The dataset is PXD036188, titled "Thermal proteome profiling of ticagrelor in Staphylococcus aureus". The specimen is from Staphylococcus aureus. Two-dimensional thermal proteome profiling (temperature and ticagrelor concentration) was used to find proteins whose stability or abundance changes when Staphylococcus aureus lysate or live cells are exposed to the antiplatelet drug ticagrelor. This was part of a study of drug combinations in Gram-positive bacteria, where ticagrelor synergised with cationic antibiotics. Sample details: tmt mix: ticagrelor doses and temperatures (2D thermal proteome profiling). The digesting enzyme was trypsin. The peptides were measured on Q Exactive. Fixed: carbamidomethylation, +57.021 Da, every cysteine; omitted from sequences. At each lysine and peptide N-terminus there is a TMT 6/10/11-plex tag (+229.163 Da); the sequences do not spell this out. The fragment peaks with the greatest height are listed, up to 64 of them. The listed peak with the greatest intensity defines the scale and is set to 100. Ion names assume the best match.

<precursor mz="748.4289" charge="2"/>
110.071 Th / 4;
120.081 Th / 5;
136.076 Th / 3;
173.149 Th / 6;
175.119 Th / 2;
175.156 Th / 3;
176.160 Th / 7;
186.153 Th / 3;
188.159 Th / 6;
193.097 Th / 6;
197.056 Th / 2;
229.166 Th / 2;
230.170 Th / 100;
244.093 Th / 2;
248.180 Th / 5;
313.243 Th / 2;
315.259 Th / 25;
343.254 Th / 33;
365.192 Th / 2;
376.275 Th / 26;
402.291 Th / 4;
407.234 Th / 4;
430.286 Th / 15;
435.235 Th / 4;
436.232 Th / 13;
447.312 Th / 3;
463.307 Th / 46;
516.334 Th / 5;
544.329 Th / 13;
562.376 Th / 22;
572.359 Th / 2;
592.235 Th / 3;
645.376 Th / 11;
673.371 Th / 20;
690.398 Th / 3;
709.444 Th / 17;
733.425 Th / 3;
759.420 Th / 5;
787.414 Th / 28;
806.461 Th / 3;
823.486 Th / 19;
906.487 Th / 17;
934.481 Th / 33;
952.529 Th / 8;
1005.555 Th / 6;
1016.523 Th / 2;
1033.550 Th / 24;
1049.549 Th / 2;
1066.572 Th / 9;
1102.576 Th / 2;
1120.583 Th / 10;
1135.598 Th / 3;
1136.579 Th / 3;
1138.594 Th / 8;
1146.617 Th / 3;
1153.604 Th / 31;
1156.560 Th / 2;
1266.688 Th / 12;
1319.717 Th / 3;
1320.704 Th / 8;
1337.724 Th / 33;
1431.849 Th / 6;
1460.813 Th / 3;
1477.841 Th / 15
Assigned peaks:
  120.08 Imm-F
  230.17 whole tag
  244.09 int NE
  315.26 a1
  343.25 b1
  376.28 y1
  402.29 a2
  430.29 b2
  463.31 y2
  516.33 a3
  544.33 b3
  562.38 y3
  645.38 a4
  673.37 b4
  709.44 y4
  759.42 a5
  787.41 b5
  806.46 y5-NH3
  823.49 y5
  906.49 a6
  934.48 b6
  952.53 y6
  1005.56 a7
  1016.52 b7-NH3
  1033.55 b7
  1049.55 y7-NH3
  1066.57 y7
  1102.58 b8-H2O
  1120.58 b8
  1135.60 y8-H2O
  1136.58 y8-NH3
  1153.60 y8
Proposed sequence: LSNENFVSK
Reliability: 99%
PTMs: only the fixed ones
Formula: C61[13C]8H112N14[15N]2O20
Theoretical neutral mass: 1494.8448 Da
Precursor error: -1.0 ppm
Share of listed intensity explained: 75%
Cleavages seen: 8 of 8
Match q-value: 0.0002
Taxon: Staphylococcus aureus
Measured neutral mass: 1494.843 Da
Stretches of unproven order: none